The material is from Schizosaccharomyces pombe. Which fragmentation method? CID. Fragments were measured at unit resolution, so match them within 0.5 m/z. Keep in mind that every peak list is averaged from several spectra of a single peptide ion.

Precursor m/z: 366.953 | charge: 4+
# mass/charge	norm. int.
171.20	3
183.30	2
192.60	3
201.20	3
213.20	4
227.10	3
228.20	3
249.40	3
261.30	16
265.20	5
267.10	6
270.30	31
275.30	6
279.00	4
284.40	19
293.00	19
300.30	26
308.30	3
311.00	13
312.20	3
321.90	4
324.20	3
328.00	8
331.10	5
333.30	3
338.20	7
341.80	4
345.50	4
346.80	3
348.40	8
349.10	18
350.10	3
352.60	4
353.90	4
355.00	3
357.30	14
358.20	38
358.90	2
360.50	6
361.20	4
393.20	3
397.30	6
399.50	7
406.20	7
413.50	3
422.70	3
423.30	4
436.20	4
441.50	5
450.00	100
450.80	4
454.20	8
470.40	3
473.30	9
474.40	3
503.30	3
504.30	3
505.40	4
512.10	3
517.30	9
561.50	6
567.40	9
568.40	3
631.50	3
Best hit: LRPSISEQELHR
Reliability: firm, 99%
Chemical formula: C62H105N21O20 | Matched intensity: 37%
Peak annotations: 450.00 = y7^2 | 270.30 = b2 | 300.30 = y7^3 | 284.40 = b5^2 | 567.40 = b5 | 328.00 = b6^2 | 568.40 = b5+i